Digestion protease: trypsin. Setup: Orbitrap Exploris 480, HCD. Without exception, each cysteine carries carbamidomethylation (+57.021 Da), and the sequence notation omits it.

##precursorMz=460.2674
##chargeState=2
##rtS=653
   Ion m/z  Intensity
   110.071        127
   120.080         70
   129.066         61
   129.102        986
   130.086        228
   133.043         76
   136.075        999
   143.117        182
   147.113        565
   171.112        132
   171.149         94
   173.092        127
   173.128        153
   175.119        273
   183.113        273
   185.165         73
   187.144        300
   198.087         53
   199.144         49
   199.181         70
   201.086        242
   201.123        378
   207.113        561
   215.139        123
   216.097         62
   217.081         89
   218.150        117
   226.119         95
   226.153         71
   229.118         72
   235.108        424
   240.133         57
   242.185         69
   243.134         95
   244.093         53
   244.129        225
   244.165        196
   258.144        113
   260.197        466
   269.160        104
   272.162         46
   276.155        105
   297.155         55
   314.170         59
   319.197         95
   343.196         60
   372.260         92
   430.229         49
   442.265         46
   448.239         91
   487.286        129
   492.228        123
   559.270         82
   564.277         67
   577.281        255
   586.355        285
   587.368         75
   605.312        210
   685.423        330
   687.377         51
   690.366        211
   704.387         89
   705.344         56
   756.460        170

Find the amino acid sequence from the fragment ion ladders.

The 2+ precursor at m/z 460.2674 corresponds to a neutral mass of 918.520 Da.

With water plus a proton (19.018) as the starting point, the y ladder from the C-terminus reads:
y1 147.113: +128.095 = K
y2 244.165: +97.052 = P
y3 372.260: +128.095 = K
y4 487.286: +115.026 = D
y5 586.355: +99.069 = V
y6 685.423: +99.068 = V
y7 756.460: +71.037 = A
Last y -> MH+ (whole peptide): 163.07 = Y

matched_peptide = YAVVDKPK; calculated_mass = 918.517 Da.

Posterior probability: 99%
Annotation: 129.102: y1-H2O, 130.086: y1-NH3, 136.075: Imm-Y, 147.113: y1, 207.113: a2, 226.153: y2-H2O, 235.108: b2, 244.165: y2, 314.170: internal-VVD, 343.196: internal-VDK, 372.260: y3, 442.265: internal-VVDK, 487.286: y4, 586.355: y5, 685.423: y6, 756.460: y7